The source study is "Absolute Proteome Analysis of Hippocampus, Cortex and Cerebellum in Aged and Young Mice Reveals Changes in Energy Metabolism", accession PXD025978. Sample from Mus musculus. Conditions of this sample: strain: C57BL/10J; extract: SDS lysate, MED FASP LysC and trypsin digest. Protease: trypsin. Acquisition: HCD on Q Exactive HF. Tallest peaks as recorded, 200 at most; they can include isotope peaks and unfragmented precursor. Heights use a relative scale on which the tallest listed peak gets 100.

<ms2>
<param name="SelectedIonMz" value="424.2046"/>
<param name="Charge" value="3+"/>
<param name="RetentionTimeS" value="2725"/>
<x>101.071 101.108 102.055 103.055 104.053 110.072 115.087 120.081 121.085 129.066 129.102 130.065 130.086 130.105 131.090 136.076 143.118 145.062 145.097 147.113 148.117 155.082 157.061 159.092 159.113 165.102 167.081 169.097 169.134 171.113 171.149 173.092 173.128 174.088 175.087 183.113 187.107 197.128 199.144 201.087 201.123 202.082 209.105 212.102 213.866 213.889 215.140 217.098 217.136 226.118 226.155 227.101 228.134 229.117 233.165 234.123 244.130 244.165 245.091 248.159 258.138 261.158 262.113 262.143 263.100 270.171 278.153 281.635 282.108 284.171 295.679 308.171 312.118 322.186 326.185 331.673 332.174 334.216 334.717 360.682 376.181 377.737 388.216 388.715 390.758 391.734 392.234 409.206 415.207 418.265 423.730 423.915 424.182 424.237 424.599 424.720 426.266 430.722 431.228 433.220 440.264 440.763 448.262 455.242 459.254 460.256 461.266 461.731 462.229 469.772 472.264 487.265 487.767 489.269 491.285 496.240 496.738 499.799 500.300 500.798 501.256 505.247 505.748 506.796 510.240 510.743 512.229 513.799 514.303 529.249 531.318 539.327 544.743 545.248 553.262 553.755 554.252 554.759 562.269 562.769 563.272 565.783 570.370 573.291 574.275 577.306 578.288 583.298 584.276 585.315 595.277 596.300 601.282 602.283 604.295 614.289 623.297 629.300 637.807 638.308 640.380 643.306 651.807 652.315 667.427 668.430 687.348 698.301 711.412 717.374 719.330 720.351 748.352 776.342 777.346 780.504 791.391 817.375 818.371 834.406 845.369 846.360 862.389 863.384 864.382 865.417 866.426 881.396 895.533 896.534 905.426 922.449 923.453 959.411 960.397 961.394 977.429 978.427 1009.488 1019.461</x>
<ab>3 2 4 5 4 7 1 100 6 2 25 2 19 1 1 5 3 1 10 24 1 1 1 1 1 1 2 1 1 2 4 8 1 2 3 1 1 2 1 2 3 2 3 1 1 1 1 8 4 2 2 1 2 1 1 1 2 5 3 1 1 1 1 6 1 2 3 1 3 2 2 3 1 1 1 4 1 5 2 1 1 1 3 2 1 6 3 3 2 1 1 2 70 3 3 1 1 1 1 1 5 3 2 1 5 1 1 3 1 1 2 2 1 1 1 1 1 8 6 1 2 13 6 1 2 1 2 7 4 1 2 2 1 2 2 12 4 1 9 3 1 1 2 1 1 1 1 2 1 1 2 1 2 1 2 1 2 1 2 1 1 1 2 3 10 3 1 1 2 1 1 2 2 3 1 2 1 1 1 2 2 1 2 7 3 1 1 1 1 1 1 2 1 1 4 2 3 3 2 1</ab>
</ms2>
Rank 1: FNSGNRWFDK
Confidence in the match: near certain
Modified residues: none
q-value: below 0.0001
Observed mass: 1269.592 Da
Identified fragments: 101.108 -> Imm-K | 120.081 -> Imm-F | 121.085 -> Imm-F 13C | 129.102 -> y1-H2O | 130.086 -> y1-NH3 | 130.105 -> y1-H2O 13C | 131.090 -> y1-NH3 13C | 145.062 -> int(SG) | 147.113 -> y1 | 148.117 -> y1 13C | 159.092 -> Imm-W | 174.088 -> int(NS-CO) | 202.082 -> int(NS) | 234.123 -> a2 | 244.130 -> y2-H2O | 245.091 -> b2-NH3 | 262.143 -> y2 | 263.100 -> int(FD) | 409.206 -> y3 | 415.207 -> int(SGNR) | 433.220 -> y6^2+ | 461.731 -> y7^2+ | 462.229 -> y7^2+ 13C | 496.240 -> b8-H2O^2+ | 496.738 -> y8-NH3^2+ | 505.247 -> y8^2+ | 505.748 -> y8^2+ 13C | 553.262 -> y9-H2O^2+ | 553.755 -> y9-NH3^2+ | 554.252 -> y9-NH3^2+ 13C | 554.759 -> y9-NH3^2+ 13C2 | 562.269 -> y9^2+ | 562.769 -> y9^2+ 13C | 563.272 -> y9^2+ 13C2 | 595.277 -> y4 | 834.406 -> a7 | 845.369 -> b7-NH3 | 862.389 -> b7 | 865.417 -> y6 | 905.426 -> y7-NH3 | 922.449 -> y7 | 923.453 -> y7 13C | 1009.488 -> y8
Likely co-fragmented peptide: AHVFQIDPNTK (3+), giving 209.105 -> b2 | 248.159 -> y2 | 308.171 -> b3 | 455.242 -> b4 | 459.254 -> y4 | 583.298 -> b5